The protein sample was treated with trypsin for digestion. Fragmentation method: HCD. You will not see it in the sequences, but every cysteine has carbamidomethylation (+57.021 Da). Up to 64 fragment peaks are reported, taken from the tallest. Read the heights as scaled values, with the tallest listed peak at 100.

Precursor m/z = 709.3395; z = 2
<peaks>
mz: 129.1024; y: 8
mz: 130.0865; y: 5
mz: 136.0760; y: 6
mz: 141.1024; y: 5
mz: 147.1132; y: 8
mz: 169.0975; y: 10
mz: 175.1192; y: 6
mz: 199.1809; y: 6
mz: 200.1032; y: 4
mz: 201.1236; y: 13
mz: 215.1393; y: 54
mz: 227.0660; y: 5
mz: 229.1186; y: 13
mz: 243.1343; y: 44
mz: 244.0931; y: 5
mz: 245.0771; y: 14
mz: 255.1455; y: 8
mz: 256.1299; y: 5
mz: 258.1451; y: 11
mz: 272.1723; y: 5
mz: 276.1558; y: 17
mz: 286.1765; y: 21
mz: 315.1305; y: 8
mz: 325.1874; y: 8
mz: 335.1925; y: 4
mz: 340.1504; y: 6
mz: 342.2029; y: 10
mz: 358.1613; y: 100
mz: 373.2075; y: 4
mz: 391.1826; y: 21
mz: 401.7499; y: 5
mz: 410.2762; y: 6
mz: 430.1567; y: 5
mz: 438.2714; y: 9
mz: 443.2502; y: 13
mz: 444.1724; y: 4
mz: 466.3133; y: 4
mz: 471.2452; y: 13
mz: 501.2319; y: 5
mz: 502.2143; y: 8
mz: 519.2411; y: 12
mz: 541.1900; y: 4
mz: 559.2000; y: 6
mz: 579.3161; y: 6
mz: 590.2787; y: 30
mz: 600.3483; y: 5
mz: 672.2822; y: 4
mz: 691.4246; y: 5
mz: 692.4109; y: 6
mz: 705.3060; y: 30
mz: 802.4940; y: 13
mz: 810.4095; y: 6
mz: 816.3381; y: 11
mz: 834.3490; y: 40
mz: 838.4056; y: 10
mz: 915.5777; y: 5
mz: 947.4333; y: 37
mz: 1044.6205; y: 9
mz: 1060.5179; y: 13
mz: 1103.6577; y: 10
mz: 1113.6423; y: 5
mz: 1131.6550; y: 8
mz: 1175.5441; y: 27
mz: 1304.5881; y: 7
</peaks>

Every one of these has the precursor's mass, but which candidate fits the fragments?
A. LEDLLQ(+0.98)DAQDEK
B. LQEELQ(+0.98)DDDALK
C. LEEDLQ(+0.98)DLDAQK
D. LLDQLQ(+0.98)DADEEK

The peptide is LEDLLQ(+0.98)DAQDEK (A). Series b and y, matched ions: 14 for A, 2 for B, 4 for C and 4 for D.

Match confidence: 99%
Ions assigned: 147.11 (y1 +K); 276.16 (y2 +E); 391.18 (y3 +D); 519.24 (y4 +Q); 590.28 (y5 +A); 705.31 (y6 +D); 834.35 (y7 +Q(+0.98)); 947.43 (y8 +L); 1060.52 (y9 +L); 1175.54 (y10 +D); 1304.59 (y11 +E); 243.13 (b2 +LE); 358.16 (b3 +D); 471.25 (b4 +L); 129.10 (y1-H2O); 130.09 (y1-NH3); 258.15 (y2-H2O); 501.23 (y4-H2O); 502.21 (y4-NH3); 816.34 (y7-H2O); 340.15 (b3-H2O); 215.14 (a2); 443.25 (a4); 200.10 (int. AQ); 201.12 (int. DL-CO); 227.07 (int. ED-H2O); 229.12 (int. DL); 244.09 (int. QD); 245.08 (int. ED); 315.13 (int. DAQ); 342.20 (int. DLL); 430.16 (int. DAQD); 444.17 (int. Q(+0.98)DAQ)